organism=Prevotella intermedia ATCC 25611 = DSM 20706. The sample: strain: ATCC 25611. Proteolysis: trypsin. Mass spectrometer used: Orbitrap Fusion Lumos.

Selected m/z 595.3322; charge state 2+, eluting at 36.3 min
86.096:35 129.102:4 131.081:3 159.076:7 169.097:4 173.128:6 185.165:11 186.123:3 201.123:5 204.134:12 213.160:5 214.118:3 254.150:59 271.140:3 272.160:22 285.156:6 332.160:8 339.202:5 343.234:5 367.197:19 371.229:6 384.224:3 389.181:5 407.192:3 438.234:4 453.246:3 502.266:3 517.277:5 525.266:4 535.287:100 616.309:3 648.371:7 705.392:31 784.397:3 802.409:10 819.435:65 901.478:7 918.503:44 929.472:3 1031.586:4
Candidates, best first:
1. ASIVNGLPAYGK (prob. 99%)
Chemical formula: C54H88N14O16; Backbone bonds with an ion: 9 of 11; Observed mass: 1188.650 Da; Peptide ends: one end was not made by the enzyme
Explained peaks:
| m/z | ion |
|---|---|
| 86.096 | L/I immonium |
| 129.102 | y1-18 |
| 131.081 | a2 |
| 159.076 | b2 |
| 169.097 | internal PA |
| 173.128 | internal SI-28 |
| 185.165 | internal IV-28 |
| 186.123 | y2-18 |
| 201.123 | internal SI |
| 204.134 | y2 |
| 213.160 | internal IV |
| 214.118 | internal VN |
| 254.150 | b3-18 |
| 271.140 | internal VNG |
| 272.160 | b3 |
| 285.156 | internal NGL |
| 332.160 | internal PAY |
| 339.202 | internal GLPA |
| 343.234 | a4 |
| 367.197 | y3 |
| 371.229 | b4 |
| 384.224 | internal IVNG |
| 389.181 | internal PAYG |
| 438.234 | y4 |
| 525.266 | b6-17 |
| 535.287 | y5 |
| 648.371 | y6 |
| 705.392 | y7 |
| 802.409 | y8-17 |
| 819.435 | y8 |
| 901.478 | y9-17 |
| 918.503 | y9 |
| 1031.586 | y10 |